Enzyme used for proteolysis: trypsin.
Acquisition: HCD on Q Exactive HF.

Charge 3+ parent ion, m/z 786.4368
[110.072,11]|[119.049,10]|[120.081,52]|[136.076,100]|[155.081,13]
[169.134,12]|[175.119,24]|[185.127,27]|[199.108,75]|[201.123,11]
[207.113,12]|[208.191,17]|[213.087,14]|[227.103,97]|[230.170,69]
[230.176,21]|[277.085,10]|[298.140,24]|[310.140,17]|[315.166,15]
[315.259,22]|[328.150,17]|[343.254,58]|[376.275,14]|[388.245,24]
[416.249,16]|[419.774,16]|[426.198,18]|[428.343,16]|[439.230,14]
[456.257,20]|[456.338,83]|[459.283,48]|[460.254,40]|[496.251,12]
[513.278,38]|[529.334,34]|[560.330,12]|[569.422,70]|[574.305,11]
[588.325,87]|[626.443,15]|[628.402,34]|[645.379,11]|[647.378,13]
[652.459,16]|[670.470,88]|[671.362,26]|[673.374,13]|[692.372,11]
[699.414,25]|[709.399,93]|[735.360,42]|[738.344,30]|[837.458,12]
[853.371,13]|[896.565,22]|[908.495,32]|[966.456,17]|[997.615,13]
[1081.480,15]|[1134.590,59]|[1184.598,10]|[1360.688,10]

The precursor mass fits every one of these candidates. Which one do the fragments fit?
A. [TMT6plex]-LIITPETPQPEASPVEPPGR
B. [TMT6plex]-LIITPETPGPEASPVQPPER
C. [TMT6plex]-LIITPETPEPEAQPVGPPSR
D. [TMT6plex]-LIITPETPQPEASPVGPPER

Candidate C, [TMT6plex]-LIITPETPEPEAQPVGPPSR. How many b and y ions match? 8 for A, 8 for B, 14 for C and 8 for D.

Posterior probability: 0.99
Explained peaks: y7+ 709.399, b4+ 670.470, b2+ 456.338, b3+ 569.422, tag ion 230.170, y11+ 1134.590, b1+ 343.254, y5+ 513.278, y9+ 908.495, PEA internal 298.140, y1+ 175.119, b6+ 896.565, a1+ 315.259, y4+ 456.257, PEAQ internal 426.198, TPE internal 328.150, TPE-H2O internal 310.140, b4-H2O+ 652.459, a2+ 428.343, y4-NH3+ 439.230, b7+ 997.615, y8+ 837.458, y5-NH3+ 496.251, y7-NH3+ 692.372, y13+ 1360.688